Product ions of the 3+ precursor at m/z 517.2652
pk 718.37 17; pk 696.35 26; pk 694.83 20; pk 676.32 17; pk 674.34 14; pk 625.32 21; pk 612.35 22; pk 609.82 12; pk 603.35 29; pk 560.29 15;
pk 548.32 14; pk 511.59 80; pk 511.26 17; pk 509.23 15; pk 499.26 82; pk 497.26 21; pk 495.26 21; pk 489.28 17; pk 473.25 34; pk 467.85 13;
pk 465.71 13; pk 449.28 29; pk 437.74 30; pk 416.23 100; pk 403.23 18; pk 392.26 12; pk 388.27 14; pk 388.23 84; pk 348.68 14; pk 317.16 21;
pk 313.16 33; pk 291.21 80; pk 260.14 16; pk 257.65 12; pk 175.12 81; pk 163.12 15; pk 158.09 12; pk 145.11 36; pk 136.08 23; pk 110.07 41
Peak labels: [(175.12, "y1 +R"), (403.23, "y3 +VE"), (603.35, "y5 +SL"), (718.37, "y6 +D"), (437.74, "y7²⁺ +R"), (495.26, "y8²⁺ +D"), (676.32, "b4"), (158.09, "y1-NH3"), (465.71, "b6-NH3²⁺"), (509.23, "b7-NH3²⁺"), (511.26, "prec-H2O³⁺"), (511.59, "prec-NH3³⁺"), (145.11, "tag ion")]
Ranked matches:
* [iTRAQ4plex]-MREDRDSLVER (99%)
Calculated mass: 1548.7800 Da | Error: -4.0 ppm | Protein: Outer dense fiber protein 2 (Odf2, A3KGV1) | Precursor neutral mass: 1548.774 Da | Residues whose order the peaks leave open: M1-E3, S7-L8, V9-E10

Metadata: The biological source of the sample is Mus musculus. Conditions of this sample: material: sperm; itraq mix: Cmtm4 knockout and wild type. Digestion was done with trypsin. The peptides were measured on Q Exactive.